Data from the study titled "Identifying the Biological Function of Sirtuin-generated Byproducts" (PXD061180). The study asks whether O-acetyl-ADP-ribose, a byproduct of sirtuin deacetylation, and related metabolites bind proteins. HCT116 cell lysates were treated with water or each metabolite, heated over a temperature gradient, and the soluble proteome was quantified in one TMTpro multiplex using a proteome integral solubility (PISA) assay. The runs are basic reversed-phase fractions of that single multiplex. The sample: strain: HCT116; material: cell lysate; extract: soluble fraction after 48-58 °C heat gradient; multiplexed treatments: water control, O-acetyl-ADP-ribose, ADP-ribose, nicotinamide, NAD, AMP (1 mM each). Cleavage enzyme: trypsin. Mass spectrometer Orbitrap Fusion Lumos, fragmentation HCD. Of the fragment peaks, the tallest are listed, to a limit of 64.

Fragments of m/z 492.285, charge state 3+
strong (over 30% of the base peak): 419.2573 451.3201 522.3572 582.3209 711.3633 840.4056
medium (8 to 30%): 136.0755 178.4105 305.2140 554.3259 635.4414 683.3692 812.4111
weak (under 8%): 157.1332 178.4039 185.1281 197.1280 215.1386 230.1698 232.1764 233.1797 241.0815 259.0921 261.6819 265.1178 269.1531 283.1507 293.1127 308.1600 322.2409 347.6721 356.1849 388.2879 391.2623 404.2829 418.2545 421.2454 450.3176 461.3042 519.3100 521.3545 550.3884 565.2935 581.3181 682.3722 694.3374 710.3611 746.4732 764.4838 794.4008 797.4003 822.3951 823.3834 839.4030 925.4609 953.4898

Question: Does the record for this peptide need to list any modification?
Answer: Affirmative: a TMTpro tag on the N-terminus and a TMTpro tag on K7.

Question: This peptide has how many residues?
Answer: It has 7 residues.

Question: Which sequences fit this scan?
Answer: [+304.2071]-NYEEIAK[+304.2071] (prob. 99%)

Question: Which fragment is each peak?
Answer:
- y2, 522.3572
- b4, 840.4056
- y1, 451.3201
- b3, 711.3633
- b2, 582.3209
- b1, 419.2573
- imm(Y), 136.0755
- a4, 812.4111
- a2, 554.3259
- y3, 635.4414
- cleaved tag, 305.2140
- a3, 683.3692
- EE-H2O internal, 241.0815
- y4, 764.4838
- EE internal, 259.0921
- YE internal, 293.1127
- IA-CO internal, 157.1332
- y2^2+, 261.6819
- y4-H2O, 746.4732
- b5, 953.4898
- b4-H2O, 822.3951
- a1, 391.2623
- b3-NH3, 694.3374
- b4-NH3, 823.3834
- IA internal, 185.1281
- YE-CO internal, 265.1178
- b2-NH3, 565.2935

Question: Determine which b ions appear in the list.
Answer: b1, b2, b3, b4 and b5.

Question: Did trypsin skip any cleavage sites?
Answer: No.